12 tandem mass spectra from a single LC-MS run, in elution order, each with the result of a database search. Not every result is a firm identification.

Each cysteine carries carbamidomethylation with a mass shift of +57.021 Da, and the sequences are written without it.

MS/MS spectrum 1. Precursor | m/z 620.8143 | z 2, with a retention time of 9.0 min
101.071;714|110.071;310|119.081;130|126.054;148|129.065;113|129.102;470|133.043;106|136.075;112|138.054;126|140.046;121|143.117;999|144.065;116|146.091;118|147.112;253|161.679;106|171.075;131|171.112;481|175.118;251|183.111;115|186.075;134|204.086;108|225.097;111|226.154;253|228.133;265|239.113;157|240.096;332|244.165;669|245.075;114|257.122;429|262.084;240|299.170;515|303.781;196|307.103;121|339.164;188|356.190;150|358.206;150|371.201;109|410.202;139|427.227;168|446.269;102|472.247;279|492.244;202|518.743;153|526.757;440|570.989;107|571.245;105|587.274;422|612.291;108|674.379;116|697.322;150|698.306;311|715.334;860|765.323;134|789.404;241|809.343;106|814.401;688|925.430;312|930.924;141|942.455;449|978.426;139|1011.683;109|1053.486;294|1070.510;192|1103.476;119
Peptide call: AVQQVQDNNPK - 99%
Theoretical neutral mass: 1239.6208 Da | Error: -5.4 ppm
Ion assignments:
101.071;714 = Q immonium|110.071;310 = unknown|119.081;130 = unknown|126.054;148 = unknown|129.065;113 = unknown|129.102;470 = y1-H2O|133.043;106 = unknown|136.075;112 = unknown|138.054;126 = unknown|140.046;121 = unknown|143.117;999 = a2|144.065;116 = unknown|146.091;118 = unknown|147.112;253 = y1|161.679;106 = unknown|171.075;131 = unknown|171.112;481 = b2|175.118;251 = unknown|183.111;115 = unknown|186.075;134 = unknown|204.086;108 = unknown|225.097;111 = unknown|226.154;253 = y2-H2O|228.133;265 = int. VQ|239.113;157 = unknown|240.096;332 = unknown|244.165;669 = y2|245.075;114 = unknown|257.122;429 = int. QQ|262.084;240 = unknown|299.170;515 = b3|303.781;196 = unknown|307.103;121 = unknown|339.164;188 = unknown|356.190;150 = int. VQQ|358.206;150 = y3|371.201;109 = unknown|410.202;139 = b4-NH3|427.227;168 = b4|446.269;102 = unknown|472.247;279 = y4|492.244;202 = unknown|518.743;153 = unknown|526.757;440 = y9-H2O++|570.989;107 = unknown|571.245;105 = unknown|587.274;422 = y5|612.291;108 = unknown|674.379;116 = unknown|697.322;150 = y6-H2O|698.306;311 = y6-NH3|715.334;860 = y6|765.323;134 = unknown|789.404;241 = unknown|809.343;106 = unknown|814.401;688 = y7|925.430;312 = y8-NH3|930.924;141 = unknown|942.455;449 = y8|978.426;139 = unknown|1011.683;109 = unknown|1053.486;294 = y9-NH3|1070.510;192 = y9|1103.476;119 = unknown

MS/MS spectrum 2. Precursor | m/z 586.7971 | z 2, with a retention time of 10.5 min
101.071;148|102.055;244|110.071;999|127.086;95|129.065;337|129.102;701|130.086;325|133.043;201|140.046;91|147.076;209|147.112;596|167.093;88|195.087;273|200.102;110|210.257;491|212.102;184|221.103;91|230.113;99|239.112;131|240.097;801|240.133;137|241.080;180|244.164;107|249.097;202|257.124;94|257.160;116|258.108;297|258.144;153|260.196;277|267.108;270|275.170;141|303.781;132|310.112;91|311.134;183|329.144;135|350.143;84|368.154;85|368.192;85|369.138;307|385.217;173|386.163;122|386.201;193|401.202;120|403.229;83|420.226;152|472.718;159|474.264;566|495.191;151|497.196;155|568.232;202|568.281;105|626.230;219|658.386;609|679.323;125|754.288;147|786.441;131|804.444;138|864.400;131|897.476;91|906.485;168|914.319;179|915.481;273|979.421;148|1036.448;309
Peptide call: EQEQALAQQK - 99%
Theoretical neutral mass: 1171.5833 Da | Error: -3.1 ppm
Ion assignments:
101.071;148 = Q immonium|102.055;244 = a1|110.071;999 = unknown|127.086;95 = unknown|129.065;337 = unknown|129.102;701 = y1-H2O|130.086;325 = y1-NH3|133.043;201 = unknown|140.046;91 = unknown|147.076;209 = unknown|147.112;596 = y1|167.093;88 = unknown|195.087;273 = unknown|200.102;110 = unknown|210.257;491 = unknown|212.102;184 = unknown|221.103;91 = unknown|230.113;99 = a2|239.112;131 = unknown|240.097;801 = b2-H2O|240.133;137 = unknown|241.080;180 = b2-NH3|244.164;107 = unknown|249.097;202 = unknown|257.124;94 = unknown|257.160;116 = y2-H2O|258.108;297 = b2|258.144;153 = y2-NH3|260.196;277 = unknown|267.108;270 = unknown|275.170;141 = y2|303.781;132 = unknown|310.112;91 = unknown|311.134;183 = int. EQA-H2O|329.144;135 = int. EQA|350.143;84 = unknown|368.154;85 = int. QEQ-H2O|368.192;85 = unknown|369.138;307 = b3-H2O|385.217;173 = y3-H2O|386.163;122 = int. QEQ|386.201;193 = y3-NH3|401.202;120 = unknown|403.229;83 = y3|420.226;152 = unknown|472.718;159 = unknown|474.264;566 = y4|495.191;151 = unknown|497.196;155 = b4-H2O|568.232;202 = b5-H2O|568.281;105 = unknown|626.230;219 = unknown|658.386;609 = y6|679.323;125 = unknown|754.288;147 = unknown|786.441;131 = y7|804.444;138 = unknown|864.400;131 = unknown|897.476;91 = y8-H2O|906.485;168 = unknown|914.319;179 = unknown|915.481;273 = y8|979.421;148 = unknown|1036.448;309 = unknown

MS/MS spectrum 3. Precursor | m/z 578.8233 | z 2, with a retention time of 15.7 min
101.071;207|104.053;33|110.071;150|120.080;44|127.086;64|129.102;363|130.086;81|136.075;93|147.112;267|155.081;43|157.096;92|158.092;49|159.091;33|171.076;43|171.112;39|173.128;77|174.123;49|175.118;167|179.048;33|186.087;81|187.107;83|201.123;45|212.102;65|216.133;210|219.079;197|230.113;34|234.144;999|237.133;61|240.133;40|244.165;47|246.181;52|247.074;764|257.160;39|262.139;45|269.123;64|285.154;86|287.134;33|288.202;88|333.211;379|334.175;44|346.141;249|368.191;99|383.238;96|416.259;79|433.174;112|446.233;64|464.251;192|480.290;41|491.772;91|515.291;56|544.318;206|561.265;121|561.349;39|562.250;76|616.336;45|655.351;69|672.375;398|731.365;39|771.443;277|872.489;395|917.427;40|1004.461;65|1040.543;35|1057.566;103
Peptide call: VGQTVQQQIR - 99%
Theoretical neutral mass: 1155.6360 Da | Error: -3.4 ppm
Ion assignments:
101.071;207 = Q immonium|104.053;33 = unknown|110.071;150 = unknown|120.080;44 = unknown|127.086;64 = unknown|129.102;363 = a2|130.086;81 = unknown|136.075;93 = unknown|147.112;267 = unknown|155.081;43 = unknown|157.096;92 = b2|158.092;49 = y1-NH3|159.091;33 = unknown|171.076;43 = unknown|171.112;39 = unknown|173.128;77 = unknown|174.123;49 = unknown|175.118;167 = y1|179.048;33 = unknown|186.087;81 = unknown|187.107;83 = unknown|201.123;45 = unknown|212.102;65 = unknown|216.133;210 = unknown|219.079;197 = unknown|230.113;34 = unknown|234.144;999 = unknown|237.133;61 = unknown|240.133;40 = unknown|244.165;47 = unknown|246.181;52 = unknown|247.074;764 = unknown|257.160;39 = a3|262.139;45 = unknown|269.123;64 = int. GQT-H2O|285.154;86 = b3|287.134;33 = int. GQT|288.202;88 = y2|333.211;379 = unknown|334.175;44 = unknown|346.141;249 = unknown|368.191;99 = b4-H2O|383.238;96 = unknown|416.259;79 = y3|433.174;112 = unknown|446.233;64 = unknown|464.251;192 = unknown|480.290;41 = unknown|491.772;91 = y8-H2O++|515.291;56 = unknown|544.318;206 = y4|561.265;121 = unknown|561.349;39 = unknown|562.250;76 = unknown|616.336;45 = unknown|655.351;69 = y5-NH3|672.375;398 = y5|731.365;39 = unknown|771.443;277 = y6|872.489;395 = y7|917.427;40 = unknown|1004.461;65 = unknown|1040.543;35 = y9-NH3|1057.566;103 = y9

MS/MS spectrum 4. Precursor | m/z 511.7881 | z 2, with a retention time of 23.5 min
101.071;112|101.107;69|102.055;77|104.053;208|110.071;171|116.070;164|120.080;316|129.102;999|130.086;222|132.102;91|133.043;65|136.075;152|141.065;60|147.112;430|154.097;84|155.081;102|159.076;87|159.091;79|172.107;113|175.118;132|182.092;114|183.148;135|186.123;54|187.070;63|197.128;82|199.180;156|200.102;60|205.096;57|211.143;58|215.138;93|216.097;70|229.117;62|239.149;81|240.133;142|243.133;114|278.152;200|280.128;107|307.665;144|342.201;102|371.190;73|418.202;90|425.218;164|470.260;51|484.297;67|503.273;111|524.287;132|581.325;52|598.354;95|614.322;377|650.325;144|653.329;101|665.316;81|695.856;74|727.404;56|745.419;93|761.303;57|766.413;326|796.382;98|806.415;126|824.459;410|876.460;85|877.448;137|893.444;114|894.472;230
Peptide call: KQLEVFMK - 99%
Theoretical neutral mass: 1021.5630 Da | Error: -1.4 ppm
Ion assignments:
101.071;112 = Q immonium|101.107;69 = a1|102.055;77 = E immonium|104.053;208 = M immonium|110.071;171 = unknown|116.070;164 = unknown|120.080;316 = F immonium|129.102;999 = y1-H2O|130.086;222 = y1-NH3|132.102;91 = unknown|133.043;65 = unknown|136.075;152 = unknown|141.065;60 = unknown|147.112;430 = y1|154.097;84 = unknown|155.081;102 = unknown|159.076;87 = unknown|159.091;79 = unknown|172.107;113 = unknown|175.118;132 = unknown|182.092;114 = unknown|183.148;135 = unknown|186.123;54 = unknown|187.070;63 = unknown|197.128;82 = unknown|199.180;156 = unknown|200.102;60 = unknown|205.096;57 = unknown|211.143;58 = unknown|215.138;93 = unknown|216.097;70 = unknown|229.117;62 = unknown|239.149;81 = b2-H2O|240.133;142 = b2-NH3|243.133;114 = unknown|278.152;200 = y2|280.128;107 = unknown|307.665;144 = unknown|342.201;102 = int. LEV|371.190;73 = int. QLE|418.202;90 = unknown|425.218;164 = y3|470.260;51 = int. QLEV|484.297;67 = unknown|503.273;111 = precursor-NH3++|524.287;132 = y4|581.325;52 = b5-NH3|598.354;95 = b5|614.322;377 = unknown|650.325;144 = unknown|653.329;101 = y5|665.316;81 = unknown|695.856;74 = unknown|727.404;56 = b6-H2O|745.419;93 = b6|761.303;57 = unknown|766.413;326 = y6|796.382;98 = unknown|806.415;126 = unknown|824.459;410 = unknown|876.460;85 = b7|877.448;137 = y7-NH3|893.444;114 = unknown|894.472;230 = y7

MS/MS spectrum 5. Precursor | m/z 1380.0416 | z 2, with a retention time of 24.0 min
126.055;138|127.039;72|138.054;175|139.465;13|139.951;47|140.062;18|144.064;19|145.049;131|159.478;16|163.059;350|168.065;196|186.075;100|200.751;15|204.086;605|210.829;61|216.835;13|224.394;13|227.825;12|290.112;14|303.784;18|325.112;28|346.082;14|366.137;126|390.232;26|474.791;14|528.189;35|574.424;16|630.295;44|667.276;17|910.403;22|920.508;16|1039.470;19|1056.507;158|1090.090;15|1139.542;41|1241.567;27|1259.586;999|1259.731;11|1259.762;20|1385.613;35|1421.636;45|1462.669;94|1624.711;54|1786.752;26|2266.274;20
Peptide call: no reliable match

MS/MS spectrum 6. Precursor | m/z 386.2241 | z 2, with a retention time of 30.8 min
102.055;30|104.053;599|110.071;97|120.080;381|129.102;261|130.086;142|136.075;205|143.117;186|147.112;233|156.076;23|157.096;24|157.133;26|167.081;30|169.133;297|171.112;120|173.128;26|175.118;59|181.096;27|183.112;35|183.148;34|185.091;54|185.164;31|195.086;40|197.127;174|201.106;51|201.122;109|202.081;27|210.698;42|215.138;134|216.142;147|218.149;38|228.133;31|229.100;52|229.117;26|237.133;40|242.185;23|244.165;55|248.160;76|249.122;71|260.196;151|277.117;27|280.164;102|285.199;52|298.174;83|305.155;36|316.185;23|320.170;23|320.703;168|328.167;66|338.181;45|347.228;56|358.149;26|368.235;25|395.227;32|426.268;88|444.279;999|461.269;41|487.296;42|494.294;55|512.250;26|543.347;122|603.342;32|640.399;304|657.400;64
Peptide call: MPVPSLK - 99%
Theoretical neutral mass: 770.4360 Da | Error: -3.1 ppm
Ion assignments:
102.055;30 = unknown|104.053;599 = M immonium|110.071;97 = unknown|120.080;381 = unknown|129.102;261 = y1-H2O|130.086;142 = y1-NH3|136.075;205 = unknown|143.117;186 = unknown|147.112;233 = y1|156.076;23 = unknown|157.096;24 = int. PS-CO|157.133;26 = unknown|167.081;30 = int. PS-H2O|169.133;297 = int. PV-CO|171.112;120 = unknown|173.128;26 = int. SL-CO|175.118;59 = unknown|181.096;27 = unknown|183.112;35 = int. SL-H2O|183.148;34 = unknown|185.091;54 = int. PS|185.164;31 = unknown|195.086;40 = unknown|197.127;174 = int. PV|201.106;51 = a2|201.122;109 = int. SL|202.081;27 = unknown|210.698;42 = unknown|215.138;134 = unknown|216.142;147 = unknown|218.149;38 = unknown|228.133;31 = unknown|229.100;52 = b2|229.117;26 = unknown|237.133;40 = unknown|242.185;23 = y2-H2O|244.165;55 = unknown|248.160;76 = unknown|249.122;71 = unknown|260.196;151 = y2|277.117;27 = unknown|280.164;102 = int. PSL-H2O|285.199;52 = unknown|298.174;83 = int. PSL|305.155;36 = unknown|316.185;23 = unknown|320.170;23 = unknown|320.703;168 = y6++|328.167;66 = b3|338.181;45 = unknown|347.228;56 = y3|358.149;26 = unknown|368.235;25 = unknown|395.227;32 = unknown|426.268;88 = y4-H2O|444.279;999 = y4|461.269;41 = unknown|487.296;42 = unknown|494.294;55 = int. PVPSL|512.250;26 = b5|543.347;122 = y5|603.342;32 = unknown|640.399;304 = y6|657.400;64 = unknown

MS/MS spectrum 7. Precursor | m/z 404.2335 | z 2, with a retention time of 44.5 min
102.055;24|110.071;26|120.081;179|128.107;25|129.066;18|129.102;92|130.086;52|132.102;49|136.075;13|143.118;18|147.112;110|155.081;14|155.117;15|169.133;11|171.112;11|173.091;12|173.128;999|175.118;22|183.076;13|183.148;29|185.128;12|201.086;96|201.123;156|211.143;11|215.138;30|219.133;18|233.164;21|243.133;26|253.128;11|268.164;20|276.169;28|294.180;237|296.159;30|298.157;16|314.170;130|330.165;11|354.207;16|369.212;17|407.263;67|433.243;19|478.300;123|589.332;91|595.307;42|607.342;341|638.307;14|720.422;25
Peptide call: LSEAIFK - 75%
Ion assignments:
102.055;24 = E immonium|110.071;26 = unknown|120.081;179 = F immonium|128.107;25 = unknown|129.066;18 = unknown|129.102;92 = y1-H2O|130.086;52 = y1-NH3|132.102;49 = unknown|136.075;13 = unknown|143.118;18 = unknown|147.112;110 = y1|155.081;14 = unknown|155.117;15 = unknown|169.133;11 = unknown|171.112;11 = unknown|173.091;12 = int. EA-CO|173.128;999 = a2|175.118;22 = unknown|183.076;13 = int. EA-H2O|183.148;29 = unknown|185.128;12 = int. AI|201.086;96 = int. EA|201.123;156 = b2|211.143;11 = unknown|215.138;30 = unknown|219.133;18 = unknown|233.164;21 = unknown|243.133;26 = unknown|253.128;11 = unknown|268.164;20 = unknown|276.169;28 = y2-H2O|294.180;237 = y2|296.159;30 = int. EAI-H2O|298.157;16 = unknown|314.170;130 = int. EAI|330.165;11 = b3|354.207;16 = unknown|369.212;17 = unknown|407.263;67 = y3|433.243;19 = unknown|478.300;123 = y4|589.332;91 = y5-H2O|595.307;42 = unknown|607.342;341 = y5|638.307;14 = unknown|720.422;25 = unknown

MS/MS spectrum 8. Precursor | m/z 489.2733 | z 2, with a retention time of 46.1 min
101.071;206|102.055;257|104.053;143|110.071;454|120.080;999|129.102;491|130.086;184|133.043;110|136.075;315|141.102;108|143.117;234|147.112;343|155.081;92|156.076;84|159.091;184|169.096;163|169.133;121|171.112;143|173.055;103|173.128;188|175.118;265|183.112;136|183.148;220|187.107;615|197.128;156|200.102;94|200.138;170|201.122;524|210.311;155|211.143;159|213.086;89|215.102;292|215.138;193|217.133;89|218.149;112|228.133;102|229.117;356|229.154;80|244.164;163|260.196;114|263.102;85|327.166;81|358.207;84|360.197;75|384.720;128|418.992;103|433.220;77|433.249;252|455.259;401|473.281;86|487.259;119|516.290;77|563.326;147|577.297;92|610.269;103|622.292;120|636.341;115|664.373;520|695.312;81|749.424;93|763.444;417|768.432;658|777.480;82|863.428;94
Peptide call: DVVTIQFR - 65%
Ion assignments:
101.071;206 = Q immonium|102.055;257 = unknown|104.053;143 = unknown|110.071;454 = unknown|120.080;999 = F immonium|129.102;491 = unknown|130.086;184 = unknown|133.043;110 = unknown|136.075;315 = unknown|141.102;108 = unknown|143.117;234 = unknown|147.112;343 = unknown|155.081;92 = unknown|156.076;84 = unknown|159.091;184 = unknown|169.096;163 = unknown|169.133;121 = unknown|171.112;143 = unknown|173.055;103 = unknown|173.128;188 = unknown|175.118;265 = y1|183.112;136 = unknown|183.148;220 = unknown|187.107;615 = a2|197.128;156 = unknown|200.102;94 = unknown|200.138;170 = unknown|201.122;524 = unknown|210.311;155 = unknown|211.143;159 = unknown|213.086;89 = unknown|215.102;292 = b2|215.138;193 = unknown|217.133;89 = unknown|218.149;112 = unknown|228.133;102 = unknown|229.117;356 = unknown|229.154;80 = unknown|244.164;163 = unknown|260.196;114 = unknown|263.102;85 = unknown|327.166;81 = unknown|358.207;84 = unknown|360.197;75 = unknown|384.720;128 = unknown|418.992;103 = unknown|433.220;77 = y3-NH3|433.249;252 = unknown|455.259;401 = unknown|473.281;86 = unknown|487.259;119 = unknown|516.290;77 = unknown|563.326;147 = y4|577.297;92 = unknown|610.269;103 = unknown|622.292;120 = unknown|636.341;115 = unknown|664.373;520 = y5|695.312;81 = unknown|749.424;93 = unknown|763.444;417 = y6|768.432;658 = unknown|777.480;82 = unknown|863.428;94 = unknown

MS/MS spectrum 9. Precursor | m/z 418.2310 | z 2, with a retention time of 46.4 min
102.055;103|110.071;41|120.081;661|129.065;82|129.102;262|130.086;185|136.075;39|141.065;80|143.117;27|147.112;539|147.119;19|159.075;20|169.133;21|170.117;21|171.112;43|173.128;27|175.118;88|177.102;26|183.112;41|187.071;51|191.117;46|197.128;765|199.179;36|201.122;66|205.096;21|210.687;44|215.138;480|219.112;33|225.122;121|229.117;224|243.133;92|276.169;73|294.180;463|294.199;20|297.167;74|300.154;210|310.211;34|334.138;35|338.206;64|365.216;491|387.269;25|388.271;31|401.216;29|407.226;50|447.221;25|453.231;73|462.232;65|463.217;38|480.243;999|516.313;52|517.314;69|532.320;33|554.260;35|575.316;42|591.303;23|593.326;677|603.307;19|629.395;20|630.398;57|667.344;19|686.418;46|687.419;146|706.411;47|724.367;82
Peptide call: unassigned

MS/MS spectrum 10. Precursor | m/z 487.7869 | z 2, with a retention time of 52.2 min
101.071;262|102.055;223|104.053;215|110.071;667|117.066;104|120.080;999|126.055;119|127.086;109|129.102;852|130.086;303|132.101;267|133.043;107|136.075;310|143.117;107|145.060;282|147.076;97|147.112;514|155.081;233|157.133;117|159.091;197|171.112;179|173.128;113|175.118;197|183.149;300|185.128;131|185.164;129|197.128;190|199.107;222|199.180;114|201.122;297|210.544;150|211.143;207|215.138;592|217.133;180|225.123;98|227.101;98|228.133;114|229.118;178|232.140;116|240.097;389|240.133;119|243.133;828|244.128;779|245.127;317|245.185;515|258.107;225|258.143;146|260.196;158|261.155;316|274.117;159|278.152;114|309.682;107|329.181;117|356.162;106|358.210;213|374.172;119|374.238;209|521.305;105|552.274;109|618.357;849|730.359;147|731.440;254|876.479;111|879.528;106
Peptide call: SGVLPFLNK - 98%
Theoretical neutral mass: 973.5597 Da | Error: -0.4 ppm
Ion assignments:
101.071;262 = unknown|102.055;223 = unknown|104.053;215 = unknown|110.071;667 = unknown|117.066;104 = a2|120.080;999 = F immonium|126.055;119 = unknown|127.086;109 = unknown|129.102;852 = y1-H2O|130.086;303 = y1-NH3|132.101;267 = unknown|133.043;107 = unknown|136.075;310 = unknown|143.117;107 = unknown|145.060;282 = b2|147.076;97 = unknown|147.112;514 = y1|155.081;233 = unknown|157.133;117 = unknown|159.091;197 = unknown|171.112;179 = unknown|173.128;113 = unknown|175.118;197 = unknown|183.149;300 = unknown|185.128;131 = unknown|185.164;129 = unknown|197.128;190 = unknown|199.107;222 = unknown|199.180;114 = unknown|201.122;297 = unknown|210.544;150 = unknown|211.143;207 = unknown|215.138;592 = unknown|217.133;180 = unknown|225.123;98 = unknown|227.101;98 = unknown|228.133;114 = unknown|229.118;178 = unknown|232.140;116 = unknown|240.097;389 = unknown|240.133;119 = unknown|243.133;828 = unknown|244.128;779 = b3|245.127;317 = unknown|245.185;515 = unknown|258.107;225 = unknown|258.143;146 = unknown|260.196;158 = unknown|261.155;316 = y2|274.117;159 = unknown|278.152;114 = unknown|309.682;107 = y5++|329.181;117 = unknown|356.162;106 = unknown|358.210;213 = int. LPF|374.172;119 = unknown|374.238;209 = y3|521.305;105 = y4|552.274;109 = unknown|618.357;849 = y5|730.359;147 = unknown|731.440;254 = y6|876.479;111 = unknown|879.528;106 = unknown

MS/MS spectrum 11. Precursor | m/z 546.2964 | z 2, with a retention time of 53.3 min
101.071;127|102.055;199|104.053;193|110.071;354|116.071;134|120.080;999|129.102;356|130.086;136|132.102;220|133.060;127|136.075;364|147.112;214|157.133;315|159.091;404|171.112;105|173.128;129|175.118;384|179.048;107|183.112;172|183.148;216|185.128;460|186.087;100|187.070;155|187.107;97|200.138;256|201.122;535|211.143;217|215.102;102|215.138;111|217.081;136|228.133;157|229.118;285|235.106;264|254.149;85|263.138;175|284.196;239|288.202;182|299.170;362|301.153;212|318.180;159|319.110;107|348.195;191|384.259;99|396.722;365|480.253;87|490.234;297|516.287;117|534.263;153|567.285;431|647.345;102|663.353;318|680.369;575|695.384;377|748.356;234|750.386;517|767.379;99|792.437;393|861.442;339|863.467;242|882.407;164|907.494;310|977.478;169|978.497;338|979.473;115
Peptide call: LDLSFNNLR - 98%
Theoretical neutral mass: 1090.5771 Da | Error: +1.0 ppm
Ion assignments:
101.071;127 = unknown|102.055;199 = unknown|104.053;193 = unknown|110.071;354 = unknown|116.071;134 = unknown|120.080;999 = F immonium|129.102;356 = unknown|130.086;136 = unknown|132.102;220 = unknown|133.060;127 = unknown|136.075;364 = unknown|147.112;214 = unknown|157.133;315 = unknown|159.091;404 = unknown|171.112;105 = unknown|173.128;129 = unknown|175.118;384 = y1|179.048;107 = unknown|183.112;172 = unknown|183.148;216 = unknown|185.128;460 = unknown|186.087;100 = unknown|187.070;155 = unknown|187.107;97 = unknown|200.138;256 = unknown|201.122;535 = a2|211.143;217 = unknown|215.102;102 = unknown|215.138;111 = unknown|217.081;136 = unknown|228.133;157 = unknown|229.118;285 = b2|235.106;264 = unknown|254.149;85 = unknown|263.138;175 = unknown|284.196;239 = unknown|288.202;182 = y2|299.170;362 = unknown|301.153;212 = unknown|318.180;159 = unknown|319.110;107 = unknown|348.195;191 = unknown|384.259;99 = unknown|396.722;365 = unknown|480.253;87 = unknown|490.234;297 = unknown|516.287;117 = y4|534.263;153 = unknown|567.285;431 = unknown|647.345;102 = unknown|663.353;318 = y5|680.369;575 = unknown|695.384;377 = unknown|748.356;234 = unknown|750.386;517 = y6|767.379;99 = unknown|792.437;393 = unknown|861.442;339 = unknown|863.467;242 = y7|882.407;164 = unknown|907.494;310 = unknown|977.478;169 = unknown|978.497;338 = y8|979.473;115 = unknown

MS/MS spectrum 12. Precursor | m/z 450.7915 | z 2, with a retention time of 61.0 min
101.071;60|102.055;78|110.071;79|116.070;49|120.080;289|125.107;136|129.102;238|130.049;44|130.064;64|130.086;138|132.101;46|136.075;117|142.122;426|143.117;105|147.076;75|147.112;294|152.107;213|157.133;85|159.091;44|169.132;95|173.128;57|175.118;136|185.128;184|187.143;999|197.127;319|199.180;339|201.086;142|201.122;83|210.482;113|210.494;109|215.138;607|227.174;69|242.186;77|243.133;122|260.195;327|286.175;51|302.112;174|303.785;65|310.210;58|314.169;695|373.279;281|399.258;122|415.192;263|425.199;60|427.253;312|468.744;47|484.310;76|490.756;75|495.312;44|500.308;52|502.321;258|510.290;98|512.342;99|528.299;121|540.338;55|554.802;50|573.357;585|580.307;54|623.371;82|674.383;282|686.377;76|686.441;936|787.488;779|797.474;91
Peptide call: LTLAELLK - 99%
Theoretical neutral mass: 899.5692 Da | Error: -0.8 ppm
Ion assignments:
101.071;60 = unknown|102.055;78 = E immonium|110.071;79 = unknown|116.070;49 = unknown|120.080;289 = unknown|125.107;136 = unknown|129.102;238 = y1-H2O|130.049;44 = unknown|130.064;64 = unknown|130.086;138 = y1-NH3|132.101;46 = unknown|136.075;117 = unknown|142.122;426 = unknown|143.117;105 = unknown|147.076;75 = unknown|147.112;294 = y1|152.107;213 = unknown|157.133;85 = int. LA-CO|159.091;44 = unknown|169.132;95 = unknown|173.128;57 = unknown|175.118;136 = unknown|185.128;184 = int. LA|187.143;999 = a2|197.127;319 = b2-H2O|199.180;339 = int. LL-CO|201.086;142 = int. AE|201.122;83 = unknown|210.482;113 = unknown|210.494;109 = unknown|215.138;607 = b2|227.174;69 = int. LL|242.186;77 = y2-H2O|243.133;122 = int. EL|260.195;327 = y2|286.175;51 = int. TLA|302.112;174 = unknown|303.785;65 = unknown|310.210;58 = b3-H2O|314.169;695 = int. LAE|373.279;281 = y3|399.258;122 = b4|415.192;263 = unknown|425.199;60 = unknown|427.253;312 = int. LAEL|468.744;47 = unknown|484.310;76 = y4-H2O|490.756;75 = unknown|495.312;44 = unknown|500.308;52 = a5|502.321;258 = y4|510.290;98 = b5-H2O|512.342;99 = unknown|528.299;121 = b5|540.338;55 = unknown|554.802;50 = unknown|573.357;585 = y5|580.307;54 = unknown|623.371;82 = b6-H2O|674.383;282 = unknown|686.377;76 = unknown|686.441;936 = y6|787.488;779 = y7|797.474;91 = unknown

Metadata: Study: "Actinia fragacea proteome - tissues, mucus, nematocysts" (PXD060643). organism=Actinia fragacea. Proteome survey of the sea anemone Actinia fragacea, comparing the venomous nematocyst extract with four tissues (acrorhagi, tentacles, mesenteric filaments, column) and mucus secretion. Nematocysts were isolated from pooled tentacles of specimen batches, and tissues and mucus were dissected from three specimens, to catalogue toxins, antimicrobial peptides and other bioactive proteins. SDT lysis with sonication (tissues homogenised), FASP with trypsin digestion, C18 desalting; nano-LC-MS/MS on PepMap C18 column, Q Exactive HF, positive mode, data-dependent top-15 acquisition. Sample conditions: extract: SDT buffer protein extract, trypsin digest. The peptides come from proteins digested with trypsin. Instrument = Q Exactive HF; fragmentation = HCD.